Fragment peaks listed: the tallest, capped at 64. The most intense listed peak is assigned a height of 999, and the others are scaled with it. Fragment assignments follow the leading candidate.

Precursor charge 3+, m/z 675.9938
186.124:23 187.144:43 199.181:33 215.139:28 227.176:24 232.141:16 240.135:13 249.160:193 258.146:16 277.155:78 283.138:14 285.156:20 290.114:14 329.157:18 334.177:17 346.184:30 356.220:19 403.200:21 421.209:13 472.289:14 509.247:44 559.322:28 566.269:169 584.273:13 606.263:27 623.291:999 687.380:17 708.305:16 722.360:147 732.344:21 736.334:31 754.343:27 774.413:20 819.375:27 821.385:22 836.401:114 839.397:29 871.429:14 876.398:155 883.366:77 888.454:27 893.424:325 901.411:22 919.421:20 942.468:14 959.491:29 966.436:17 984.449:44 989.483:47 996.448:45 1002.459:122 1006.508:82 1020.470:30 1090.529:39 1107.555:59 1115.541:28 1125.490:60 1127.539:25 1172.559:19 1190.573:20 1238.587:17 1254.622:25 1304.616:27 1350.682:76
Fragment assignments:
m/z 232.141: y2 +GR
m/z 346.184: y3 +N
m/z 509.247: y4 +Y
m/z 566.269: y5 +G
m/z 623.291: y6 +G
m/z 722.360: y7 +V
m/z 836.401: y8 +N
m/z 893.424: y9 +G
m/z 1006.508: y10 +L
m/z 1107.555: y11 +T
m/z 1254.622: y12 +F
m/z 277.155: b2 +YL
m/z 334.177: b3 +G
m/z 421.209: b4 +S
m/z 584.273: b5 +Y
m/z 919.421: b8 +STF
m/z 1020.470: b9 +T
m/z 1190.573: b11 +LG
m/z 1304.616: b12 +N
m/z 329.157: y3-NH3
m/z 606.263: y6-NH3
m/z 819.375: y8-NH3
m/z 876.398: y9-NH3
m/z 989.483: y10-NH3
m/z 1090.529: y11-NH3
m/z 403.200: b4-H2O
m/z 754.343: b7-H2O
m/z 901.411: b8-H2O
m/z 1002.459: b9-H2O
m/z 1115.541: b10-H2O
m/z 1172.559: b11-H2O
m/z 249.160: a2
m/z 187.144: internal-TL-CO
m/z 215.139: internal-TL
m/z 240.135: internal-LGS-H2O
m/z 258.146: internal-LGS
m/z 285.156: internal-LGN
Top hit: YLGSYSTFTLGNVGGYNGR (0.99)
Calculated monoisotopic mass: 2024.9592 Da
Precursor error: +0.2 ppm
Share of listed intensity explained: 80%
Cleavages seen: 15 of 18
From protein: Urea amidolyase (DUR1,2, P32528)
Residues: 1203-1221
Species: Saccharomyces cerevisiae
Measured neutral mass: 2024.960 Da

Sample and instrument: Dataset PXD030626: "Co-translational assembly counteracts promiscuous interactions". The material is from Saccharomyces cerevisiae. The sample: material: affinity pull-down eluate. Proteins were subjected to digestion with trypsin. Acquisition instrument: Orbitrap Fusion Lumos. Where isotope peaks gave a fragment's charge, it was converted to its singly charged m/z.